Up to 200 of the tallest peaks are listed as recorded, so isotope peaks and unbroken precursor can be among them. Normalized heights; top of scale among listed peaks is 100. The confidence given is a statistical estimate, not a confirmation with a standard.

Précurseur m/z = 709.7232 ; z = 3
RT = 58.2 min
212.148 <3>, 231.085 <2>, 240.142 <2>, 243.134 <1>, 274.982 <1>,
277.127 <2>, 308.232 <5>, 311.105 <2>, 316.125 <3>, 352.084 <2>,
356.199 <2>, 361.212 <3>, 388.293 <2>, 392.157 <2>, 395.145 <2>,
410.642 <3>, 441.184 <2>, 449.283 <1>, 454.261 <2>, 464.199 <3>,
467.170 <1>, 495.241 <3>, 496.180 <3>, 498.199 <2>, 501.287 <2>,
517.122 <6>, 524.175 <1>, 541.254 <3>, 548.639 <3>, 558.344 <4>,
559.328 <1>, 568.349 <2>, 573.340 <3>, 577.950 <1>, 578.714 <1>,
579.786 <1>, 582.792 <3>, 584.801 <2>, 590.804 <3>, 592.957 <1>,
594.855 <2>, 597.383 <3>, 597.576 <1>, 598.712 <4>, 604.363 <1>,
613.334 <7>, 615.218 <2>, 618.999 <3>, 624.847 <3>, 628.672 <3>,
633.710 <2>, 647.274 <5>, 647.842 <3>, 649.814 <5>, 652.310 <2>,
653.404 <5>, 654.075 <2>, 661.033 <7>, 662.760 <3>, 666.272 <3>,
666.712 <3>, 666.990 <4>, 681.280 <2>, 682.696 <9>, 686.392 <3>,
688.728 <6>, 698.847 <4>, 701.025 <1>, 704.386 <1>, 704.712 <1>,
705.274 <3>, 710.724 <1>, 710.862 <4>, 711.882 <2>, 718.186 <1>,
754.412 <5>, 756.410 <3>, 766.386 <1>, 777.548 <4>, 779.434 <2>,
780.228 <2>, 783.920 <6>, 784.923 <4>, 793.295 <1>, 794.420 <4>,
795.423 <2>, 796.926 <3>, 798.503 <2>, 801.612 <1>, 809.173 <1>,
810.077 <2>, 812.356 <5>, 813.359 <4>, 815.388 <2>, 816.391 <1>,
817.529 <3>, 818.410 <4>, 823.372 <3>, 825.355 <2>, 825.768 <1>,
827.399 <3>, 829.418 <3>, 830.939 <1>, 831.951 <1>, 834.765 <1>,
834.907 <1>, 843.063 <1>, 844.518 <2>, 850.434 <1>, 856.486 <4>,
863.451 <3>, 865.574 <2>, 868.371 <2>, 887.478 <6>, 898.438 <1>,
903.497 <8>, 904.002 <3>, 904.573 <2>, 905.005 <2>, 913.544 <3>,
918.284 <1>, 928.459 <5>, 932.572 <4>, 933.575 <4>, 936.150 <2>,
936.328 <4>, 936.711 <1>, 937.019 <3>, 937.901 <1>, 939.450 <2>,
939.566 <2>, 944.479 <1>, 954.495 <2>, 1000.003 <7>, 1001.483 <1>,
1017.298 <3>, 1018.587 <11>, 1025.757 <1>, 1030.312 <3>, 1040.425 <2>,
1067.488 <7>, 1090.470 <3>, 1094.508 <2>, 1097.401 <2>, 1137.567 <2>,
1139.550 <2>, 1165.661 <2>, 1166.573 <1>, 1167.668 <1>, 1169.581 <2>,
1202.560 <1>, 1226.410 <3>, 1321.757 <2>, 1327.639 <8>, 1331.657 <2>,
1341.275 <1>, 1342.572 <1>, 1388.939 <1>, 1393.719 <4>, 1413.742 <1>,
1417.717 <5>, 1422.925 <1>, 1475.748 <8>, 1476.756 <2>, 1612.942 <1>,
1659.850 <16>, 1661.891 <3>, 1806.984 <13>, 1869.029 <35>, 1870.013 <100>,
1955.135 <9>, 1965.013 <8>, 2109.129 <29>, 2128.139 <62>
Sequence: EKPLALYM[+15.9949]FSSNDKVIKK, 0.85
Elemental formula: C97H159N23O28S; Calculated monoisotopic mass: 2126.1446 Da; Error: +1.5 ppm; Matched intensity: 22%; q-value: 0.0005; Source protein: Aldehyde dehydrogenase, dimeric NADP-preferring (ALDH3A1, P30838); Position in protein: 359-376; Taxon: Homo sapiens; Order not shown by the fragments: P3-L4, A5-L6, Y7-M8, N12-D13, K14-V15, I16-K18
Fragment annotation: y3 388.293 | y5++ 308.232 | y7 844.518 | y9 1018.587 | y10 1165.661 | y12 1475.748 | y14 1659.850 | y16 1870.013 | y17+++ 666.712 | y8-H2O 913.544 | y9-NH3++ 501.287 | y11-H2O++ 647.842 | b8-H2O 944.479 | y12 13C 1476.756

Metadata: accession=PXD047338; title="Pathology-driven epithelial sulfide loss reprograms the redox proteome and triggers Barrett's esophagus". organism=Homo sapiens. The sample: material: esophageal biopsy. The protease here was trypsin. Measurements were performed with timsTOF Pro 2 as the instrument.